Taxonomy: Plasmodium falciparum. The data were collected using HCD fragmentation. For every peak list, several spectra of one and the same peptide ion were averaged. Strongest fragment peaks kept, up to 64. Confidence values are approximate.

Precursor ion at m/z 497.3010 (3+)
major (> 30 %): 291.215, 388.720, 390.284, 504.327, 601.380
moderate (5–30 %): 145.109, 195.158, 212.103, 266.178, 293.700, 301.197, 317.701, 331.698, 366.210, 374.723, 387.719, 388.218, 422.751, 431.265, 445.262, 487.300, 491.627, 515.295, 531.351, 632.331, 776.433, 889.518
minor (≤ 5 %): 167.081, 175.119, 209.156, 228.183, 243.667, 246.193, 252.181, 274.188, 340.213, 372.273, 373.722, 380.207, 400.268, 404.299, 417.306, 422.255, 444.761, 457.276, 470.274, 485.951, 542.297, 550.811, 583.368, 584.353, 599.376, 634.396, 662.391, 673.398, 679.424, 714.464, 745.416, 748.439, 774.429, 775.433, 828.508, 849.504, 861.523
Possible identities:
1) (+144.10)-K(+144.10)NMNLPNVK(+144.10)	0.99
Modifications: an iTRAQ 4-plex tag on the N-terminus, an iTRAQ 4-plex tag on K1 and an iTRAQ 4-plex tag on K9
Molecular formula: C57[13C]9H116N17[15N]3O16S
Monoisotopic mass: 1488.8812 Da
Explained intensity: 74%
Bond coverage: 8 of 8
Peaks accounted for:
| m/z | ion |
|---|---|
| 145.11 | intact tag |
| 209.16 | b1++ |
| 212.10 | internal PN |
| 266.18 | b2++ |
| 274.19 | y1-NH3 |
| 291.22 | y1 |
| 301.20 | y4++ |
| 331.70 | b3++ |
| 372.27 | y2-H2O |
| 380.21 | b4-NH3++ |
| 388.72 | b4++ |
| 390.28 | y2 |
| 417.31 | b1 |
| 445.26 | b5++ |
| 487.30 | y3-NH3 |
| 491.63 | parent-NH3+++ |
| 504.33 | y3 |
| 531.35 | b2 |
| 542.30 | b7-NH3++ |
| 550.81 | b7++ |
| 583.37 | y4-H2O |
| 584.35 | y4-NH3 |
| 601.38 | y4 |
| 634.40 | a3 |
| 662.39 | b3 |
| 714.46 | y5 |
| 748.44 | a4 |
| 776.43 | b4 |
| 828.51 | y6 |
| 861.52 | a5 |
| 889.52 | b5 |